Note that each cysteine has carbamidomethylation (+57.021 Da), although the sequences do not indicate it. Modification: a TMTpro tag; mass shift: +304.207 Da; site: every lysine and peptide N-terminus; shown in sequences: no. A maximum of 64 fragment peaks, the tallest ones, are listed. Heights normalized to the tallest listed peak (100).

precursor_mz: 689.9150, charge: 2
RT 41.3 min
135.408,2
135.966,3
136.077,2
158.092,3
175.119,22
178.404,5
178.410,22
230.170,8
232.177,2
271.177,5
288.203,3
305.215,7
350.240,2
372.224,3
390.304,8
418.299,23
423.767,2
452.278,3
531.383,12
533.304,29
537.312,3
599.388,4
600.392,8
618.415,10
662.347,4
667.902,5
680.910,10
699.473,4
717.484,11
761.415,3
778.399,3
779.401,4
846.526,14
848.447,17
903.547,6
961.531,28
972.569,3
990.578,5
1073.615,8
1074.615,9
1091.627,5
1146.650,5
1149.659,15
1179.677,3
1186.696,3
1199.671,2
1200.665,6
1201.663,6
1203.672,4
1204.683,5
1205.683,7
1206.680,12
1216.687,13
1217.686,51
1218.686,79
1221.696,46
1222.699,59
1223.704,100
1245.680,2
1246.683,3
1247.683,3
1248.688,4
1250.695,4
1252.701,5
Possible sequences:
1. LLSVEGSTLR	0.99
PTMs: only the fixed ones
Formula: C54[13C]7H108N14[15N]2O19
Monoisotopic mass: 1377.8152 Da
Precursor error: +0.2 ppm
Matched intensity: 33%
Backbone bonds with an ion: 9 of 9
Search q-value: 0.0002
From protein: Unconventional myosin-Ic (MYO1C, O00159)
Protein's organism: Homo sapiens
Measured neutral mass: 1377.815 Da
Ion assignments: y(5) at 533.304; y(9) at 961.531; b(1) at 418.299; y(1) at 175.119; y(8) at 848.447; b(5) at 846.526; b(2) at 531.383; b(4) at 717.484; b(3) at 618.415; p-H2O++ at 680.910; b(8)-H2O isotope at 1074.615; b(8)-H2O at 1073.615; a(1) at 390.304; tag ion at 305.215; b(6) at 903.547; y(2)-NH3 at 271.177; b(7) at 990.578; b(8) at 1091.627; y(6) at 662.347; b(4)-H2O at 699.473; y(7) at 761.415; b(7)-H2O at 972.569; y(1)-NH3 at 158.092; b(9)-H2O at 1186.696; y(2) at 288.203; y(3)-NH3 at 372.224

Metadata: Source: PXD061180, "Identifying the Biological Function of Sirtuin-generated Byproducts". Species of origin: Homo sapiens. Recorded for this sample: strain: HCT116; material: cell lysate; extract: soluble fraction after 48-58 °C heat gradient; multiplexed treatments: water control, O-acetyl-ADP-ribose, ADP-ribose, nicotinamide, NAD, AMP (1 mM each). Digestion of the proteins employed trypsin. MS2 spectra: HCD, acquired on Orbitrap Fusion Lumos.